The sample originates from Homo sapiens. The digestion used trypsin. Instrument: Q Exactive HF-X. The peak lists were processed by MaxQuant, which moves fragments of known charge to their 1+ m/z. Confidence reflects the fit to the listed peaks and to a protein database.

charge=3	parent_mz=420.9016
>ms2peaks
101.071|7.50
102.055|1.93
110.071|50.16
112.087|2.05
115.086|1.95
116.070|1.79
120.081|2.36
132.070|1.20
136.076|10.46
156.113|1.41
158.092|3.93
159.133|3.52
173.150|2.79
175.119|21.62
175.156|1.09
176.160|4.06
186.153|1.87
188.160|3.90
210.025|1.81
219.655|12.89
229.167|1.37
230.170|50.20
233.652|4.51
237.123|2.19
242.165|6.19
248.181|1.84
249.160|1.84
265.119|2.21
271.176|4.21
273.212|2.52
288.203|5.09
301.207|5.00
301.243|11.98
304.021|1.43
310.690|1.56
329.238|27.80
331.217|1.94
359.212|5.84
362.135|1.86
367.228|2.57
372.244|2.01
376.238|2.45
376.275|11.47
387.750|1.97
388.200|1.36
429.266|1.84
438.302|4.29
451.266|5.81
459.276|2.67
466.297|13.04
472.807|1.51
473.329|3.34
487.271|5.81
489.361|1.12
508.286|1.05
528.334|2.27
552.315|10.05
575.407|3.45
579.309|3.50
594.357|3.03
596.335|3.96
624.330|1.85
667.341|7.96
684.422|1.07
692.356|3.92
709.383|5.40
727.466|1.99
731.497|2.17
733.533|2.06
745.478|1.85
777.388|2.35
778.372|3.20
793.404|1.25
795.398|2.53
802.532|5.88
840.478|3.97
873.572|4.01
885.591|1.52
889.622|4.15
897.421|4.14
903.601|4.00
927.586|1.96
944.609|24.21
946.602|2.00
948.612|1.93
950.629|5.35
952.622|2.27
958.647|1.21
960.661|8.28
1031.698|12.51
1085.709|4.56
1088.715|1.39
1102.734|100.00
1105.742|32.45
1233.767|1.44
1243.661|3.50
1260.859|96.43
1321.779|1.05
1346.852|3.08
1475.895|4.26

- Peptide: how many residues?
  The peptide has 8 residues.

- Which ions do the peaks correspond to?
  101.071 → imm(Q)
110.071 → imm(H)
112.087 → imm(R-NH3)
136.076 → imm(Y)
158.092 → y1-NH3
175.119 → y1
230.170 → intact tag
233.652 → b2 2+
271.176 → y2-NH3
288.203 → y2
301.243 → a1
329.238 → b1
438.302 → a2
451.266 → y3
466.297 → b2
552.315 → y4
594.357 → b3
667.341 → y5
692.356 → b4-NH3
709.383 → b4
777.388 → y6-H2O
778.372 → y6-NH3
793.404 → b5-NH3
795.398 → y6

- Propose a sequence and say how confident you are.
  [TMT6plex]-VHQDTYIR (almost certain, 99%)

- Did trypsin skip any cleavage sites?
  No.

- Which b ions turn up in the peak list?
  b1, b2, b3 and b4.